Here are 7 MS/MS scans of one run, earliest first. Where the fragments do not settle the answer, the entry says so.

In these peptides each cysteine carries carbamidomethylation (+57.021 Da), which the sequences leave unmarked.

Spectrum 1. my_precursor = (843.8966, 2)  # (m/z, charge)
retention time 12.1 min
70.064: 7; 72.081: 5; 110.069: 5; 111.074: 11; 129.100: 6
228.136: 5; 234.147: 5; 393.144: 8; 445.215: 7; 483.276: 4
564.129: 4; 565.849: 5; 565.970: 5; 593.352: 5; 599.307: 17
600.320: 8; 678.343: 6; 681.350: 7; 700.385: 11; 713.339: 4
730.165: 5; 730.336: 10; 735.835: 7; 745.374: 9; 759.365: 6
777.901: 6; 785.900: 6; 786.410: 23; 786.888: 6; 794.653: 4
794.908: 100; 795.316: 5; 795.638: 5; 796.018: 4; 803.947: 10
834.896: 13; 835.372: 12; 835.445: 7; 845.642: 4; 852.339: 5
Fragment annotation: 72.081 is immonium V, 110.069 is immonium H, 228.136 is b2+, 234.147 is y2+, 599.307 is y5+, 678.343 is b12-H3PO4++, 681.350 is y6-NH3+, 730.336 is y12++, 745.374 is y13-H3PO4++, 794.908 is precursor-H3PO4++, 834.896 is precursor-H2O++, 835.372 is precursor-NH3++, 835.445 is y7+, 852.339 is b7+
Top candidate: VQS(ph)QETVHVDLHSK, probability 0.25; VQSQET(ph)VHVDLHSK, probability 0.20
The fragments leave the site open.
Precursor neutral mass: 1685.779 Da

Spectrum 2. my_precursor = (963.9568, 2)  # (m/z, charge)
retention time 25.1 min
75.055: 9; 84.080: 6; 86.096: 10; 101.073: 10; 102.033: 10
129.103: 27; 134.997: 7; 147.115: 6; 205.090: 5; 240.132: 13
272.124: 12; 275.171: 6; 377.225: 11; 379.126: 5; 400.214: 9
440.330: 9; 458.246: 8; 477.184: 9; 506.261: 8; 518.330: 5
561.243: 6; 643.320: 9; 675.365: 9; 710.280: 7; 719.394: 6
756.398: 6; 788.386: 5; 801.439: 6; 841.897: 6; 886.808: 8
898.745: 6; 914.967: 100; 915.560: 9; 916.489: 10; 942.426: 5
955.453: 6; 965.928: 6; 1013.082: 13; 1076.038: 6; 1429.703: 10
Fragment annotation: 84.080 is immonium K-NH3, 86.096 is immonium L/I, 129.103 is y1-H2O+, 147.115 is y1+, 272.124 is b3+, 377.225 is y3+, 400.214 is b4+, 506.261 is y4+, 643.320 is y5+, 756.398 is y6+, 788.386 is b8-H3PO4+, 841.897 is b16-H3PO4++, 914.967 is precursor-H3PO4++, 955.453 is precursor-NH3++, 1429.703 is y13-H3PO4+
Top candidate: AAEKGYS(ph)VGDLLHEVMK, probability 0.85
Mods: phosphorylation on S7; Elemental formula: C81H132N21O29PS; Mass error: +1.7 ppm; Source protein: A-kinase anchoring protein 4 (AKAP4, F6Y5Z4); Position in protein: 805-821; Precursor neutral mass: 1925.899 Da; Order taken from the database: A1-E3, G5-L11, V15-M16

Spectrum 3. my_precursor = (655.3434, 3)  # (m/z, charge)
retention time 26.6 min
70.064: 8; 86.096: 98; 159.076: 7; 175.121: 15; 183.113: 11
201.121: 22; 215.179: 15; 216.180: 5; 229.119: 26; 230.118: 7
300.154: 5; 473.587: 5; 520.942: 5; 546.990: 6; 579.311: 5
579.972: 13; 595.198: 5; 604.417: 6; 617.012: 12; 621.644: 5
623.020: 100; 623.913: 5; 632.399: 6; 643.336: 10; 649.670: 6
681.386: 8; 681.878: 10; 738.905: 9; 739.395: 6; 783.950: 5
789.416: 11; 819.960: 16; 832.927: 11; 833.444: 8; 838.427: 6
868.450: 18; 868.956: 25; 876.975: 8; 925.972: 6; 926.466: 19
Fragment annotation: 70.064 is immonium P, 86.096 is immonium L/I, 159.076 is int. AS, 175.121 is y1+, 201.121 is a2+, 229.119 is b2+, 300.154 is b3+, 632.399 is y10-H3PO4++, 649.670 is precursor-NH3+++, 681.386 is y10++, 738.905 is y11++, 783.950 is y13-H3PO4++, 789.416 is y12++, 832.927 is y13++, 868.450 is y14++, 868.956 is y14++ isotope, 876.975 is y15-H3PO4++, 925.972 is y15++
Top candidate: LDASTDPVRVLS(ph)WLRR, probability 0.75
Precursor neutral mass: 1963.008 Da

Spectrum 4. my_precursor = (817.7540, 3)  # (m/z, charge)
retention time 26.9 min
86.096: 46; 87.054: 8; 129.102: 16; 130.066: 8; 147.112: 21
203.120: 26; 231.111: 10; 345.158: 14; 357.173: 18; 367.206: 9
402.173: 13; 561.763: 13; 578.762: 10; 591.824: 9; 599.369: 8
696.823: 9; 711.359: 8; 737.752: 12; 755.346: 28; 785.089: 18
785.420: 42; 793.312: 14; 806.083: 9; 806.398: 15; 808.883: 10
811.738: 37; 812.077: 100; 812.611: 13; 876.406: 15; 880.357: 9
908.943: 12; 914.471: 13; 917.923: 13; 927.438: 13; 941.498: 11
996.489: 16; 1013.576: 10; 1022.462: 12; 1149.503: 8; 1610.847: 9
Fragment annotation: 86.096 is immonium L/I, 87.054 is immonium N, 129.102 is y1-H2O+, 147.112 is y1+, 591.824 is y10-NH3++, 599.369 is y5+, 755.346 is b12++, 785.089 is precursor-H3PO4+++, 785.420 is precursor-H3PO4+++ isotope, 811.738 is precursor-H2O+++, 812.077 is precursor-NH3+++, 876.406 is b14++, 917.923 is b15-H2O++, 1013.576 is y9+
Top candidate: ERSERVTLS(ph)NWAELTPELLK, probability 0.30; ERS(ph)ERVTLSNWAELTPELLK, probability 0.20
The fragments leave the site open.
Precursor neutral mass: 2450.240 Da

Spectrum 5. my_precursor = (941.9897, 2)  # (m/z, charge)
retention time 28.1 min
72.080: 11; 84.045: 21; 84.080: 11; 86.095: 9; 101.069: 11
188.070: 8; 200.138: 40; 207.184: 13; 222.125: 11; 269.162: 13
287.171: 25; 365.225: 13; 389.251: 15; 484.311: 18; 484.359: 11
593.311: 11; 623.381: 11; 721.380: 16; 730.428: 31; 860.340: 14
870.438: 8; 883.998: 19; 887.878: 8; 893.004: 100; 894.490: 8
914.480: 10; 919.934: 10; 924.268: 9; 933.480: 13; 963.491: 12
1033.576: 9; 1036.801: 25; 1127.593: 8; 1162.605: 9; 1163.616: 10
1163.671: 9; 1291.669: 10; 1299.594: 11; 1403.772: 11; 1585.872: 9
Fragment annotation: 72.080 is immonium V, 84.045 is immonium E-H2O, 84.080 is immonium K-NH3, 86.095 is immonium L/I, 200.138 is b2+, 269.162 is b3-H3PO4+, 593.311 is b5+, 623.381 is b6-H3PO4+, 893.004 is precursor-H3PO4++, 933.480 is precursor-NH3++, 963.491 is b8+, 1033.576 is y10+, 1162.605 is y11+, 1163.616 is b10+, 1403.772 is y13+, 1585.872 is y15-H3PO4+
Top candidate: KAS(ph)LLQELTVGINGFGR, probability 0.95
Mods: phosphorylation on S3; Elemental formula: C80H136N23O27P; Mass error: -3.5 ppm; Source protein: Glyceraldehyde-3-phosphate dehydrogenase (GAPDHS, A0A3Q2LU41); Position in protein: 57-73; Precursor neutral mass: 1881.965 Da; Order taken from the database: K1-A2, S3-L4, T9-V10, G11-R17

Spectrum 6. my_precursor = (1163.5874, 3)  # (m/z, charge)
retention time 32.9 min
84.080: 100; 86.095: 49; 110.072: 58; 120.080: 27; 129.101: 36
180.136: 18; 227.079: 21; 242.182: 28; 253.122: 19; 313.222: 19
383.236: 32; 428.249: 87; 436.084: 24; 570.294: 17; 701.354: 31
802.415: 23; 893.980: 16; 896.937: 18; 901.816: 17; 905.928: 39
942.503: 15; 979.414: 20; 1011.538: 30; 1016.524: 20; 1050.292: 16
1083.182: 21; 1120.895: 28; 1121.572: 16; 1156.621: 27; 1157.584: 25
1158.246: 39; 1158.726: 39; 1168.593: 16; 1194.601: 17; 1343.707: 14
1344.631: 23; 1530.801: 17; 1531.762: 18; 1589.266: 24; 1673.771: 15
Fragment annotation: 84.080 is immonium K-NH3, 86.095 is immonium L/I, 110.072 is immonium H, 120.080 is immonium F, 242.182 is b2+, 313.222 is b3+, 428.249 is b4+, 570.294 is b11-H2O++, 701.354 is b6+, 802.415 is b7+, 896.937 is y18-H2O++, 905.928 is y18++, 942.503 is b17-H2O++, 1016.524 is b18-NH3++, 1157.584 is b11+, 1194.601 is y23++, 1673.771 is y17+
Top candidate: KLADLCTGLQGFLIFHSFGGGTGSGFASLLMER via the M+1 peak, probability 0.85
Mods: only the fixed ones; Elemental formula: C157H243N41O45S2; Source protein: Tubulin alpha chain (LOC100072403, A0A3Q2HH45); Position in protein: 209-241; Precursor neutral mass: 3487.740 Da (M+1 peak); Order taken from the database: K1-L2, L5-C6, G8-Q10, F12-F15, S17-R33

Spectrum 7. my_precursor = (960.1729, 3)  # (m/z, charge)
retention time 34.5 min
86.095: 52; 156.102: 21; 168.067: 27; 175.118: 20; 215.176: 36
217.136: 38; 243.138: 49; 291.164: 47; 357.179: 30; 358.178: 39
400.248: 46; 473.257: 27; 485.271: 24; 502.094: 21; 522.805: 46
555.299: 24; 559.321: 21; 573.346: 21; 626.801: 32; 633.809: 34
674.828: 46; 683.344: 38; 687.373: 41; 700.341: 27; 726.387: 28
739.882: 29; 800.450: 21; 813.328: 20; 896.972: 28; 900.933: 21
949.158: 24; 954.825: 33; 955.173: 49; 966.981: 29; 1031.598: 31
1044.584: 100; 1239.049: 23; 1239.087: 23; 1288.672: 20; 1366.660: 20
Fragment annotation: 86.095 is immonium L/I, 175.118 is y1+, 243.138 is y4-NH3++, 485.271 is b8++, 626.801 is y12++, 674.828 is y13-NH3++, 683.344 is y13++
Top candidate: ILKVDREDEAAGLTLAADFSSATLDVR via the M+2 peak, probability 0.30; SLSVPPQPRVSASATDEPLGSSVRPVSR via the M+2 peak, probability 0.05
The fragments do not clearly separate these candidates.
Precursor neutral mass: 2877.497 Da (M+2 peak)

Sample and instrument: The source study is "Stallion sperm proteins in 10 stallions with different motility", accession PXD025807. organism=Equus caballus. Enzymatic digestion was performed using trypsin. Ion dissociation was performed by CID.